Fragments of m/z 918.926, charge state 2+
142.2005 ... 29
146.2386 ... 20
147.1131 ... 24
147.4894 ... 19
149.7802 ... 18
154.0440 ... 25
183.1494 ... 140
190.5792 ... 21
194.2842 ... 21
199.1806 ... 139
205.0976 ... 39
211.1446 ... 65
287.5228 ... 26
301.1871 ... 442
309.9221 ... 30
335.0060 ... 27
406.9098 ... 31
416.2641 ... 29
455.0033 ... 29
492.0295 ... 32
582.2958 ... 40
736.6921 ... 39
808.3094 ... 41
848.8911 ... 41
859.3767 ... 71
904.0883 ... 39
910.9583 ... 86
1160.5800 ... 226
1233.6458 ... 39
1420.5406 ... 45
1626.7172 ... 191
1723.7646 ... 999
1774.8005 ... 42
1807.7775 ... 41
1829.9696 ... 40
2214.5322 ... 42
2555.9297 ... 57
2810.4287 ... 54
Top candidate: LPPFFEGNGTETMDPGK
Reliability: fairly confident
Chemical formula: C82H121N19O27S
Matched intensity: 56%
Organism: Mus musculus
Order taken from the database: P3-D14, P15-G16
Labelled peaks: 1723.7646 (y16) | 301.1871 (y3) | 1626.7172 (y15) | 183.1494 (a2) | 211.1446 (b2) | 147.1131 (y1)

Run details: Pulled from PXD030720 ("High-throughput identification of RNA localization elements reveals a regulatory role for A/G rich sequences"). The sample was prepared from Mus musculus. Desthiobiotinylated in vitro transcribed RNA probes on streptavidin beads incubated with differentiated CAD or N2a cell lysate; eluates TCA-precipitated, microwave-assisted trypsin digestion; nanoAcquity UPLC with Q Exactive, HCD; MaxQuant label-free. Sample details: material: RNA pull-down eluate from differentiated neuronal cell lysate; extract: desthiobiotinylated RNA affinity purification. The peptides come from proteins digested with trypsin. Acquisition instrument: Q Exactive HF. Note that fragments of known charge are reported as if singly charged.